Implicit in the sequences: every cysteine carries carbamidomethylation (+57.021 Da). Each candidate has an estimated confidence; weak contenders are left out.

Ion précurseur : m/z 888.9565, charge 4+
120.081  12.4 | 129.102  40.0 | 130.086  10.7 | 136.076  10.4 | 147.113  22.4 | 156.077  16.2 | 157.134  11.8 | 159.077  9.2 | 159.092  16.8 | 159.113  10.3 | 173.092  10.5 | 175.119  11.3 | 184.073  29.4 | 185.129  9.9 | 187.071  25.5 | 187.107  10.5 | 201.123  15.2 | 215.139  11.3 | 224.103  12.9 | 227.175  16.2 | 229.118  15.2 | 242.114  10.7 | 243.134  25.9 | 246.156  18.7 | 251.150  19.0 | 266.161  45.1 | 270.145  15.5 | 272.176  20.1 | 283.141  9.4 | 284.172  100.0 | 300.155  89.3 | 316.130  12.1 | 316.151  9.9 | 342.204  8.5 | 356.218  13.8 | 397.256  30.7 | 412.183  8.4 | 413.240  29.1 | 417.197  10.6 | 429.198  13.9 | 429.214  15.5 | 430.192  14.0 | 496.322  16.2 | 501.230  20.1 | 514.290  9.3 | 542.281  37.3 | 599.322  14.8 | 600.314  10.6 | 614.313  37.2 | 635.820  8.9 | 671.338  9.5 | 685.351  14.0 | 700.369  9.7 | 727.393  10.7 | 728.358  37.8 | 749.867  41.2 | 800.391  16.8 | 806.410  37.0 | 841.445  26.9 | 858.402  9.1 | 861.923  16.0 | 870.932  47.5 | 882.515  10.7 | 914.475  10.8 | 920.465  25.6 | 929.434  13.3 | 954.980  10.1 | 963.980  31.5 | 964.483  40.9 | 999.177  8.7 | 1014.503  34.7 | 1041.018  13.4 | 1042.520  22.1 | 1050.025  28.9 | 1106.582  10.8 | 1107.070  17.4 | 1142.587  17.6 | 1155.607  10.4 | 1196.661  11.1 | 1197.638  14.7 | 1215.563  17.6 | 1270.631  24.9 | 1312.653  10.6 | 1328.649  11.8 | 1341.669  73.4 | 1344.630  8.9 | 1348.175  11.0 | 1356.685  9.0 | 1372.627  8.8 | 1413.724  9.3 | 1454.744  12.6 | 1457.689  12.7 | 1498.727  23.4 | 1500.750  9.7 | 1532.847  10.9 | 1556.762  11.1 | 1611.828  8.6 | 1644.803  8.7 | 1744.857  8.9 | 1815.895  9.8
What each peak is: 129.102 = y1-H2O | 130.086 = y1-NH3 | 147.113 = y1 | 157.134 = internal AI-CO | 159.077 = a2 | 159.092 = W immonium | 159.113 = internal SV-CO | 173.092 = internal AT | 185.129 = internal AI | 187.071 = b2 | 187.107 = internal SV | 201.123 = internal DI-CO | 215.139 = internal LE-CO | 227.175 = internal IL | 229.118 = internal DI | 243.134 = internal LE | 251.150 = internal LH | 266.161 = y2-H2O | 284.172 = y2 | 300.155 = b3 | 316.130 = internal EW | 316.151 = internal SVE | 342.204 = internal DIL | 356.218 = internal ILE | 397.256 = y3 | 413.240 = b4 | 417.197 = internal TSVE | 429.198 = internal ELGE | 429.214 = internal LEW | 430.192 = internal GDKE | 496.322 = y4 | 514.290 = a5 | 542.281 = b5 | 599.322 = y9^2+ | 635.820 = b11^2+ | 671.338 = b12^2+ | 700.369 = a6 | 728.358 = b6 | 749.867 = y12^2+ | 806.410 = y13^2+ | 841.445 = b7 | 861.923 = y14-H2O^2+ | 870.932 = y14^2+ | 882.515 = y7 | 920.465 = y15^2+ | 954.980 = y16-H2O^2+ | 963.980 = y16^2+ | 964.483 = y16^2+ isotope | 1014.503 = y17^2+ | 1041.018 = y18-H2O^2+ | 1050.025 = y18^2+ | 1197.638 = y9 | 1270.631 = b11 | 1312.653 = y10 | 1341.669 = b12 | 1348.175 = y24-NH3^2+ | 1356.685 = y24^2+ | 1454.744 = b13 | 1498.727 = y12
ID: ADILEWIGDKEAIATSVELGEDWERTEVLHK, probability 90%
Modified residues: none | Chemical formula: C158H246N40O53 | Monoisotopic mass: 3551.7784 Da | Explained intensity: 71% | Bond coverage: 22 of 30 | Source protein: Spectrin alpha chain, erythrocytic 1 (SPTA1, P02549) | Taxon: Homo sapiens | Measured neutral mass: 3551.797 Da | Residues the ladder does not order: A1-D2, G8-E11, G20-E21, W23-E24, R25-E27

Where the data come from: Organism: Homo sapiens. Sample conditions: clinical group: histologically normal; time: fetal; material: liver; extract: basic reversed-phase peptide fractionation; method: basic reversed-phase fractionation, LTQ Orbitrap Elite; fraction: 23. Peptides were fragmented with HCD.